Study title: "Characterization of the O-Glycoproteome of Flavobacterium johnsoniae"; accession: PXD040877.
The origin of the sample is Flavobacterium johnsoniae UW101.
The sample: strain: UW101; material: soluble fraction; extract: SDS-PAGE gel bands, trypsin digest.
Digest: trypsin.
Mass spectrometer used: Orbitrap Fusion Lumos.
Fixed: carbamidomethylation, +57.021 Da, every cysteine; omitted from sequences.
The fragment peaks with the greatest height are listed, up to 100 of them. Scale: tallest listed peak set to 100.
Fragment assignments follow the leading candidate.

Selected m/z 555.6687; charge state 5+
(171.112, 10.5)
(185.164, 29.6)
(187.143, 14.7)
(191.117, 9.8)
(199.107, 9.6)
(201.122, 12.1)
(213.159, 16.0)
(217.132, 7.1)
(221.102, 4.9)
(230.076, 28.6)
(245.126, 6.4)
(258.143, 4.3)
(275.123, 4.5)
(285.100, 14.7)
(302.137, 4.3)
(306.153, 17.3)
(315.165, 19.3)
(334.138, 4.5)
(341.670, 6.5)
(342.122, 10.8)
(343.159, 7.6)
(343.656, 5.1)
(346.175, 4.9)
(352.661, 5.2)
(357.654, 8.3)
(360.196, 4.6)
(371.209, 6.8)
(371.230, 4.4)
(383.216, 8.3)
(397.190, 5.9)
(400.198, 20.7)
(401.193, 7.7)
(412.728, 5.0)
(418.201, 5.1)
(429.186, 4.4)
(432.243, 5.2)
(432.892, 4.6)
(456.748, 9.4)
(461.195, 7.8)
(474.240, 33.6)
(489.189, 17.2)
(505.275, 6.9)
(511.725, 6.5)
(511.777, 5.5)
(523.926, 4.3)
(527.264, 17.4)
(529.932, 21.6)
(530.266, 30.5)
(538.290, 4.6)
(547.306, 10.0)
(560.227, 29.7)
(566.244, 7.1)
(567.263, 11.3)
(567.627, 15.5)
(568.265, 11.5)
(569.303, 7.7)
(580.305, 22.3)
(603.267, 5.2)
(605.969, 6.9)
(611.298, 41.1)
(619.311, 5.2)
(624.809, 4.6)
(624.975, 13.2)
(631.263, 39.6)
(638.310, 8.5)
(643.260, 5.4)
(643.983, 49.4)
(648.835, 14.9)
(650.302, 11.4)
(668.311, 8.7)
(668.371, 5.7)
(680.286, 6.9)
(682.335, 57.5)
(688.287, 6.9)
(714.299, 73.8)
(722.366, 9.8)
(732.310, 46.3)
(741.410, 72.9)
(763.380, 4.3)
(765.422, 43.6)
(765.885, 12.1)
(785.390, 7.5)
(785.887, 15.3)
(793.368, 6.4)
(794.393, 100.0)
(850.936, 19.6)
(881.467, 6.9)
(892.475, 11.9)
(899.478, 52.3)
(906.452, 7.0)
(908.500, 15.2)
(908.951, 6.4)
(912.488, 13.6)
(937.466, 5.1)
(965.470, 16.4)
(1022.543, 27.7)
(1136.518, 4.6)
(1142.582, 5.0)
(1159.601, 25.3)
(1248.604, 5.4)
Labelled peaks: 360.196 y3 +QGR | 474.240 y4 +N | 611.298 y5 +H | 306.153 y5^2 | 682.335 y6 +A | 341.670 y6^2 | 908.500 y8 +LL | 1022.543 y9 +N | 511.777 y9^2 | 1159.601 y10 +H | 580.305 y10^2 | 648.835 y11^2 +H | 432.892 y11^3 | 722.366 y12^2 +F | 765.885 y13^2 +S | 794.393 y14^2 +G | 529.932 y14^3 | 850.936 y15^2 +I | 567.627 y15^3 | 605.969 y16^3 +D | 624.975 y17^3 +G | 965.470 y18^2 +G | 643.983 y18^3 | 285.100 b2 +M[+15.9949]H | 342.122 b3 +G | 489.189 b4 +F | 560.227 b5 +A | 631.263 b6 +A | 732.310 b7 +T | 1142.582 y10-NH3 | 785.390 y14-H2O^2 | 785.887 y14-NH3^2 | 221.102 b2-CH4SO | 567.263 b6-CH4SO | 668.311 b7-CH4SO | 714.299 b7-H2O | 357.654 b7-H2O^2 | 461.195 a4 | 603.267 a6 | 171.112 int(IG) | 230.076 int(GGD) | 258.143 int(IGS) | 275.123 int(HH) | 343.159 int(IGGD) | 429.186 int(GSFH) | 530.266 y14^3 iso1
Peptide call: M[+15.9949]HGFAATIGGDIGSFHHNLLAHNQGR
Match confidence: high
Precursor mass error: -6.6 ppm | Backbone bonds with an ion: 21 of 25 | Organism: Flavobacterium johnsoniae | Neutral mass: 2773.307 Da